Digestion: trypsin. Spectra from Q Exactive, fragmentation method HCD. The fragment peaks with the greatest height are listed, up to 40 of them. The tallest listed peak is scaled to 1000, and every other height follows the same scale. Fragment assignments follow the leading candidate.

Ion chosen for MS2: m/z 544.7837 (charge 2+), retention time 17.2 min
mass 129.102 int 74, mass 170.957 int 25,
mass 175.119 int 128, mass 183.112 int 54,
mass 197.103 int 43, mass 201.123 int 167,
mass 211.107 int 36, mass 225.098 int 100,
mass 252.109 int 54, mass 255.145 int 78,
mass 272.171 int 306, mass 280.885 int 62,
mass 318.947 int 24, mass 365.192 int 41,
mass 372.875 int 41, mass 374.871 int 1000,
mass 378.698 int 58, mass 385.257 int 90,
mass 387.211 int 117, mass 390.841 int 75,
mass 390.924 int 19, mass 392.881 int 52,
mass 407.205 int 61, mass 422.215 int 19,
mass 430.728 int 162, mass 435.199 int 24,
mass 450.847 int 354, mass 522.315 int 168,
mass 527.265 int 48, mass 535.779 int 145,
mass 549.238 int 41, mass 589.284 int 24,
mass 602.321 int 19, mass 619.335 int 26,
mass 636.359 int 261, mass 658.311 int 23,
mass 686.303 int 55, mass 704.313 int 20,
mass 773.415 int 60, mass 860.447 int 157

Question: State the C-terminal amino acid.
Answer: R, arginine.

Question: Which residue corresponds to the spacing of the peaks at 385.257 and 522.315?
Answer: They sit 137.058 apart, and that matches histidine (H) (residue mass 137.059).

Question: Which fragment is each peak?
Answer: 175.12: y1, 272.17: y2, 385.26: y3, 522.32: y4, 636.36: y5, 773.42: y6, 387.21: y6++, 860.45: y7, 430.73: y7++, 704.31: b6, 255.15: y2-NH3, 619.34: y5-NH3, 378.70: y6-NH3++, 422.22: y7-NH3++, 211.11: b2-H2O, 435.20: b4-H2O, 549.24: b5-H2O, 686.30: b6-H2O, 201.12: a2, 535.78: prec-H2O++, 197.10: int SH-CO, 225.10: int SH, 252.11: int HN, 365.19: int NHL

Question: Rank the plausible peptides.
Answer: EVSHNHLPR
Confidence: 99%
Could also be: none in contention